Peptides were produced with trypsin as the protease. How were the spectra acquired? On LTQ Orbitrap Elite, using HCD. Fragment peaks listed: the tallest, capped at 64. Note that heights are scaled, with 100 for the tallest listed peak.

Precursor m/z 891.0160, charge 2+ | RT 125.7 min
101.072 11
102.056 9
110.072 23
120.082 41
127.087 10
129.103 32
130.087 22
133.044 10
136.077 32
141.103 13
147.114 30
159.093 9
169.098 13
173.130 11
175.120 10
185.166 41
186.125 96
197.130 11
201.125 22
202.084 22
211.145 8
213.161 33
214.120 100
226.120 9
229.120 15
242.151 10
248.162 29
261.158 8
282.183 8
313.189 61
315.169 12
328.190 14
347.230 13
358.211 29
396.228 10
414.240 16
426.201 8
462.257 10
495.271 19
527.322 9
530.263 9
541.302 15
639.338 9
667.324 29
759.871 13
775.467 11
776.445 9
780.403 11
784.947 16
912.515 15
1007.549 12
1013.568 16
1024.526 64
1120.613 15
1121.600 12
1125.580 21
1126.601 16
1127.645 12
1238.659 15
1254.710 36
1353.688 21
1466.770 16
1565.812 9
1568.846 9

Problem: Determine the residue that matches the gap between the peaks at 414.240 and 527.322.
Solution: The difference is 113.082, which corresponds to leucine or isoleucine (L/I), residue mass 113.084.

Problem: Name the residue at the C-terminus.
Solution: Lysine, symbol K.

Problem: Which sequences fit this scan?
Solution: {"IVSNLGALTHSILDVTK": "99%"}

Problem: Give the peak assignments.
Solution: 110.07: imm(H), 129.10: y1-H2O, 130.09: y1-NH3, 147.11: y1, 185.17: a2, 213.16: b2, 242.15: internal LGA, 248.16: y2, 282.18: b3-H2O, 315.17: internal SNL, 328.19: internal LDV, 347.23: y3, 396.23: b4-H2O, 414.24: b4, 462.26: y4, 495.27: b10-NH3++, 527.32: b5, 775.47: y7, 784.95: y15++, 912.52: y8, 1013.57: y9, 1254.71: y12
Likely interfering peptide: NVVLDLTPFLGDHPGGK (2+), giving 214.12: b2, 261.16: y3, 313.19: b3, 358.21: y4, 541.30: b5, 667.32: y7, 780.40: y8, 1024.53: y10, 1125.58: y11, 1238.66: y12, 1353.69: y13, 1466.77: y14